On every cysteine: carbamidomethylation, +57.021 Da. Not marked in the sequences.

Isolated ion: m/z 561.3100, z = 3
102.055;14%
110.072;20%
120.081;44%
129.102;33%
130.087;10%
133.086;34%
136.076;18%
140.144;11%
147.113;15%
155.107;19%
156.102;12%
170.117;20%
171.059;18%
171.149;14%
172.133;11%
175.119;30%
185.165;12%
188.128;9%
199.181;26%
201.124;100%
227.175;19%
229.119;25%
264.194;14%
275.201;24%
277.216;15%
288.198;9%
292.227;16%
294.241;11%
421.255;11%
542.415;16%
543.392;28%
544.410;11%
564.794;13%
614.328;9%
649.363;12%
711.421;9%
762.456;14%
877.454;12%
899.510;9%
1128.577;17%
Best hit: DILLVNDHLLN[Deamidated]FVR (90%)
Modified residues: deamidation on N11 | Chemical formula: C77H124N20O22 | Monoisotopic mass: 1680.9199 Da | Precursor error: -7.0 ppm | Backbone bonds with an ion: 8 of 13 | Observed mass: 1680.908 Da
Interpreted peaks:
m/z 110.07: immonium H
m/z 120.08: immonium F
m/z 175.12: y1
m/z 201.12: a2
m/z 229.12: b2
m/z 421.26: y3
m/z 564.79: y9(2+)
m/z 614.33: y10(2+)
m/z 649.36: y5
m/z 762.46: y6
m/z 899.51: y7
m/z 1128.58: y9

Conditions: Taxon: Homo sapiens. Recorded for this sample: material: peripheral blood mononuclear cells; treatment: untreated control; extract: nuclear proteins; method: Q Exactive LC-MS/MS. The digesting enzyme was trypsin. These are HCD spectra.